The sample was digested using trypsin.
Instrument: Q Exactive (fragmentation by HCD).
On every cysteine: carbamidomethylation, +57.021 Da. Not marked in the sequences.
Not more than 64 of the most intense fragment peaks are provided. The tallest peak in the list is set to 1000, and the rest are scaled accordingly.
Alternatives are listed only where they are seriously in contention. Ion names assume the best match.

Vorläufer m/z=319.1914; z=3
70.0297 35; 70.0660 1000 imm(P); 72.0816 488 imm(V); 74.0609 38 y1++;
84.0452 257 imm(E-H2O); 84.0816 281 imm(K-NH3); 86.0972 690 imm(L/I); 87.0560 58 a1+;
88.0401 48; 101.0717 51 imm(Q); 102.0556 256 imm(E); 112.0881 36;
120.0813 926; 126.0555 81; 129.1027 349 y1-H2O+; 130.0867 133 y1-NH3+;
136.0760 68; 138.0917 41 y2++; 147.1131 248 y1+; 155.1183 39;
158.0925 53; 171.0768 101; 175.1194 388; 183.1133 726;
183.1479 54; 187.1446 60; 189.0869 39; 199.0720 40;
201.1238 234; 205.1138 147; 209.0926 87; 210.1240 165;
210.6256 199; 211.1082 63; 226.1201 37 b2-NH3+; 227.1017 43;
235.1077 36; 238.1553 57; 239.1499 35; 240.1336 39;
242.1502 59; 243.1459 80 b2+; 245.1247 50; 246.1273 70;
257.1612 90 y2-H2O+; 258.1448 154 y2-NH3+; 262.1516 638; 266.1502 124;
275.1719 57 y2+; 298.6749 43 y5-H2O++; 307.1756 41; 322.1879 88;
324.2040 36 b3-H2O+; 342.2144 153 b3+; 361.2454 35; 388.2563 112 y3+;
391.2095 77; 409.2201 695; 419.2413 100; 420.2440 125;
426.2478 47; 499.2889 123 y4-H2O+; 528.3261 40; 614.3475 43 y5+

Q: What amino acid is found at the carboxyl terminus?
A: Lysine, i.e. K.

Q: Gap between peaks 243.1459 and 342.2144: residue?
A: Peak-to-peak difference 99.0685; matches valine (V), residue mass 99.0684.

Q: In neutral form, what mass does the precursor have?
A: 954.552 Da, which is the difference m/z − 1.00728 multiplied by 3.

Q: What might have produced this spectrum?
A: NKVPELQK (confidence 99%)

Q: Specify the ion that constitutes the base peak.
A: The peak at m/z 70.0660 belongs to imm(P), i.e. the immonium ion of proline.

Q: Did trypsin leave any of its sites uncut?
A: Yes, 1; the enzyme did not cut after K2.

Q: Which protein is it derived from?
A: Cytochrome c oxidase subunit 7A2-like, mitochondrial (Cox7a2l, Q61387), residues 57 to 64.